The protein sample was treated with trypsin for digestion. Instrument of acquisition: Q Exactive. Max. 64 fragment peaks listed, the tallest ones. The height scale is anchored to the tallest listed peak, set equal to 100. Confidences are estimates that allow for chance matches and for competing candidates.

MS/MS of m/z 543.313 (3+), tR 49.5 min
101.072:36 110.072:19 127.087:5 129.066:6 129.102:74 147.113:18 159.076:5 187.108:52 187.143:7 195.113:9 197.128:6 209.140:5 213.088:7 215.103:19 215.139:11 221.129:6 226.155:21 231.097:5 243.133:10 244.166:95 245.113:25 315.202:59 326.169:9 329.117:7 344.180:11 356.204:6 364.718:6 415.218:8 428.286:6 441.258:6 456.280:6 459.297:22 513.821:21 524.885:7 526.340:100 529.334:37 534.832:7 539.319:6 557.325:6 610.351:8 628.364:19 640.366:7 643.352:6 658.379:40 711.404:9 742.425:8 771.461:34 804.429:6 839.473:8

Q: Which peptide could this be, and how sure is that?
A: DVKITATQIETIAPK
Confidence: 0.99

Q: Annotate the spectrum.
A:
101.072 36 imm. Q
110.072 19 ?
127.087 5 ?
129.066 6 ?
129.102 74 y1-H2O
147.113 18 y1
159.076 5 ?
187.108 52 a2
187.143 7 internal IT-CO
195.113 9 ?
197.128 6 internal IT-H2O
209.140 5 ?
213.088 7 internal ET-H2O
215.103 19 b2
215.139 11 internal IT
221.129 6 ?
226.155 21 y2-H2O
231.097 5 internal ET
243.133 10 internal IE
244.166 95 y2
245.113 25 ?
315.202 59 y3
326.169 9 b3-NH3
329.117 7 ?
344.180 11 internal IET
356.204 6 b7-H2O(2+)
364.718 6 ?
415.218 8 internal ETIA
428.286 6 y4
441.258 6 y8-H2O(2+)
456.280 6 b4
459.297 22 ?
513.821 21 ?
524.885 7 ?
526.340 100 ?
529.334 37 y5
534.832 7 ?
539.319 6 b5-H2O
557.325 6 b5
610.351 8 b6-H2O
628.364 19 b6
640.366 7 y6-H2O
643.352 6 ?
658.379 40 y6
711.404 9 b7-H2O
742.425 8 ?
771.461 34 y7
804.429 6 ?
839.473 8 ?

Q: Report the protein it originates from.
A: Transglycosylase SLT domain-containing protein (AFUA_6G04690, Q4WDG7, Aspergillus fumigatus), residues 34 to 48.

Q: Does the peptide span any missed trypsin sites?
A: 1 altogether: after K3.

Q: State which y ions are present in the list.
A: y1, y2, y3, y4, y5, y6 and y7.